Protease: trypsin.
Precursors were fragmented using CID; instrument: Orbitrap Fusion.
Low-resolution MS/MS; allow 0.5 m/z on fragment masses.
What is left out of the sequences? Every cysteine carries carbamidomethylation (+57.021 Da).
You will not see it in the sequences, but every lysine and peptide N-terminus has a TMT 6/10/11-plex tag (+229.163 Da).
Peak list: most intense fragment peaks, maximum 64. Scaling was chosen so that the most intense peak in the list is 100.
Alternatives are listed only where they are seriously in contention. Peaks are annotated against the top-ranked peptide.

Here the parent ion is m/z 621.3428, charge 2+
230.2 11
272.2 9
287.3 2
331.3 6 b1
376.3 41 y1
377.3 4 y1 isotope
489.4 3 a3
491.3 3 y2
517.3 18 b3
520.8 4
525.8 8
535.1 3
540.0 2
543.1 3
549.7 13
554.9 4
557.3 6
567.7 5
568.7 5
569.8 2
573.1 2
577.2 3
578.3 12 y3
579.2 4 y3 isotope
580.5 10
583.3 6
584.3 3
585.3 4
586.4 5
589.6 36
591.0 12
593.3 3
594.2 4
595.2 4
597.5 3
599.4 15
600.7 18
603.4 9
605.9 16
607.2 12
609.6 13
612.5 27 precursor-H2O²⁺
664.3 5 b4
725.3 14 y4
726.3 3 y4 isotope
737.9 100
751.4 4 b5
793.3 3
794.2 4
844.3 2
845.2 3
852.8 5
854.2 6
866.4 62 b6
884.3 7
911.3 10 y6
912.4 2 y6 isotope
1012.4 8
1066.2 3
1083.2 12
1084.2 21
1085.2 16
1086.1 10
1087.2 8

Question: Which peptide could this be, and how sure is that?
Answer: TGEFSDK, probability 99%

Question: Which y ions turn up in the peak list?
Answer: y1, y2, y3, y4 and y6.

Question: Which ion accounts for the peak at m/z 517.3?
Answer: The ion b3 gives the peak at m/z 517.3; it corresponds to the first 3 residues (TGE), charge 1+.

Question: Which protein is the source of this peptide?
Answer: Tripartite motif-containing protein 26 (TRIM26, Q12899), residues 283 to 289.